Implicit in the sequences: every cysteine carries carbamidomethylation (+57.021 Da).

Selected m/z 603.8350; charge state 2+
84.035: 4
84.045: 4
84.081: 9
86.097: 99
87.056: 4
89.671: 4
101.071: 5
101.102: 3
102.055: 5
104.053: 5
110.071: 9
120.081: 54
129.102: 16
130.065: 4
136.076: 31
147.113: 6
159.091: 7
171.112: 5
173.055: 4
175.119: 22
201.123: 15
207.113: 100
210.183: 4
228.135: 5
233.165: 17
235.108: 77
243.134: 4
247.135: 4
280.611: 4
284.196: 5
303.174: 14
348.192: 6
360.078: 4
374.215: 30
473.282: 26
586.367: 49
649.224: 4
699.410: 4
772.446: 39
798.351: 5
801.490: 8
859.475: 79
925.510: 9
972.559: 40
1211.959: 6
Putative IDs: {"SFLSWLVAQR": "99%"}
Modifications: none | Elemental formula: C57H87N15O14 | Calculated monoisotopic mass: 1205.6557 Da | Precursor mass error: -0.2 ppm | Share of listed intensity explained: 79% | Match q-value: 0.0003 | Observed mass: 1205.655 Da
Marked peaks:
84.045  immonium Q-NH3
86.097  immonium L/I
101.071  immonium Q
120.081  immonium F
159.091  immonium W
171.112  internal-VA
175.119  y1
201.123  internal-LS
207.113  a2
235.108  b2
284.196  internal-LVA
303.174  y2
348.192  b3
374.215  y3
473.282  y4
586.367  y5
772.446  y6
859.475  y7
972.559  y8

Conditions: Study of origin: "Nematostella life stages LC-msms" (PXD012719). The specimen is from Nematostella vectensis. enzyme=trypsin. The instrument used was Q Exactive. Charge deconvolution was applied to those fragments whose charge was readable.